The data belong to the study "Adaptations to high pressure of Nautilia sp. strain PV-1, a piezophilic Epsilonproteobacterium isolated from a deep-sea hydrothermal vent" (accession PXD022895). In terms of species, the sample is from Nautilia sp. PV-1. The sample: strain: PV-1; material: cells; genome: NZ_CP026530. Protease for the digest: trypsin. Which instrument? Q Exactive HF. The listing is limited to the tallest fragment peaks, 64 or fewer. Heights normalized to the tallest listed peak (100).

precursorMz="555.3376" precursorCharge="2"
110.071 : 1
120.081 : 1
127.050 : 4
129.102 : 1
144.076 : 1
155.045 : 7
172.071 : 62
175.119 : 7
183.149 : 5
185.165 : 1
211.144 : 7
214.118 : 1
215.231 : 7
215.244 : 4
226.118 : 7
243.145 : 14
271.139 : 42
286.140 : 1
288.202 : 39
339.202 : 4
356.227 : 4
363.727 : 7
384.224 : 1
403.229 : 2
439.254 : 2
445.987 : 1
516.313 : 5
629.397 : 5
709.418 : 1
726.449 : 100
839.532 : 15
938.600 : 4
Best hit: GNVLPLIDLR
Estimated confidence: confident, 99%
Monoisotopic mass: 1108.6604 Da
Precursor error: +0.2 ppm
Protein match: Purine-binding chemotaxis protein chew (NAMH_0364, B9L828)
Fragment annotation: 175.119: y1 | 288.202: y2 | 403.229: y3 | 516.313: y4 | 629.397: y5 | 726.449: y6 | 363.727: y6++ | 839.532: y7 | 938.600: y8 | 172.071: b2 | 271.139: b3 | 384.224: b4 | 709.418: y6-NH3 | 155.045: b2-NH3 | 144.076: a2 | 243.145: a3 | 356.227: a4 | 183.149: internal LP-CO | 211.144: internal LP | 214.118: internal NV | 439.254: internal PLID